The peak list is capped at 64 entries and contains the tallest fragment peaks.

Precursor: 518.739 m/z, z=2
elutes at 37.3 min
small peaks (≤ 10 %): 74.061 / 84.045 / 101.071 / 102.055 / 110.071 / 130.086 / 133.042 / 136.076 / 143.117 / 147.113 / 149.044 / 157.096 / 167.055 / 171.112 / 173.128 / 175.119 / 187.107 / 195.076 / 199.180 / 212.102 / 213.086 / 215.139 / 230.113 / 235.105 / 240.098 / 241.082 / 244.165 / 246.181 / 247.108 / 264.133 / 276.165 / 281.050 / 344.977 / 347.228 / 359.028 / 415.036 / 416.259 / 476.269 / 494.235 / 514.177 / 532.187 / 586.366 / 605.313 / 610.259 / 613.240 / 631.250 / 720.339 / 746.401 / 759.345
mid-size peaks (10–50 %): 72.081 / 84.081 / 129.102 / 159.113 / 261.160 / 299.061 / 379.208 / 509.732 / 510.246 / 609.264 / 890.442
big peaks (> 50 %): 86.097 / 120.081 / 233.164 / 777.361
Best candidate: QEGLDDGFR
Probability correct: 0.99
PTMs: none
Elemental formula: C43H65N13O17
Theoretical neutral mass: 1035.4621 Da
Bonds covered: 4 of 8
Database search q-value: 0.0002
Species: Nasonia vitripennis
Neutral mass: 1035.463 Da
Stretches of unproven order: Q1-L4, G7-F8
Annotated peaks:
mz,ion
175.119,y1
379.208,y3
494.235,y4
609.264,y5
240.098,b2-H2O
241.082,b2-NH3
101.071,a1
230.113,a2
509.732,p-H2O++
84.045,imm(E-H2O)
86.097,imm(L/I)
102.055,imm(E)
120.081,imm(F)
Probably co-isolated: FLGDEETVK, charge 2, m/z 519.26; its peaks: y1 147.113, y2 246.181, b2 261.160, y3 347.228, y4 476.269, y5 605.313, y6 720.339, y7 777.361, y8 890.442

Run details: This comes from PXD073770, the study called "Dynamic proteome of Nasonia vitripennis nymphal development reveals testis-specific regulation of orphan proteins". Source species: Nasonia vitripennis. Proteins were digested with trypsin. The measurements were made on Q Exactive HF.